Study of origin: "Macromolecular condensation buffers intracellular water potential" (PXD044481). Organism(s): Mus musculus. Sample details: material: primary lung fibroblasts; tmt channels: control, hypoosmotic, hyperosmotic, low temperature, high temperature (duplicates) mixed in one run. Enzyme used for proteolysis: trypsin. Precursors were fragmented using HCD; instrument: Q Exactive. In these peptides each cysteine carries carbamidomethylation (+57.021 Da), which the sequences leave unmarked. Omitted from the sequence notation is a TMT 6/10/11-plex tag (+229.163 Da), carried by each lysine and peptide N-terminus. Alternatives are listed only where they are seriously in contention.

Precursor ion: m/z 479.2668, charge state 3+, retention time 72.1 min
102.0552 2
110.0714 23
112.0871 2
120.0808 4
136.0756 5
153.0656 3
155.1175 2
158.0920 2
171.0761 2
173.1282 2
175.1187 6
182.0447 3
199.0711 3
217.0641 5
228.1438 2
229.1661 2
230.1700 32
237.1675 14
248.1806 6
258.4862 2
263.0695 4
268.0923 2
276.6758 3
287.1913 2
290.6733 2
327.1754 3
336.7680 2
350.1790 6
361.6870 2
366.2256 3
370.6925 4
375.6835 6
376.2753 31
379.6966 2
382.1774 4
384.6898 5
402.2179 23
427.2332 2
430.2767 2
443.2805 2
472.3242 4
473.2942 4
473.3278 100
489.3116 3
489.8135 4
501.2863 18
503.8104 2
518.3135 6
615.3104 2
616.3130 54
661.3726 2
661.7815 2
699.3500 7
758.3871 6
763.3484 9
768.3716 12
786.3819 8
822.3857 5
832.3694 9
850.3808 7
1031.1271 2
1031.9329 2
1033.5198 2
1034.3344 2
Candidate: GDVDM[Oxidation]SLPK
Conf.: 0.99
Theoretical neutral mass: 1434.7794 Da
Mass error: -0.6 ppm
Explained intensity: 65%
Backbone bonds with an ion: 8 of 8
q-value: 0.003
Organism: Mus musculus
Measured neutral mass: 1434.779 Da
Order not fixed by the main ion series: none
Annotated peaks:
whole tag	230.17
y(2)^2	237.17
internal-DM[Oxidation]	263.07
b(1)	287.19
y(1)	376.28
b(2)	402.22
a(3)	473.29
y(2)	473.33
b(3)	501.29
b(4)	616.31
b(5)-CH4SO	699.35
b(5)	763.35
b(6)-CH4SO	786.38
a(6)	822.39
b(6)-H2O	832.37
b(6)	850.38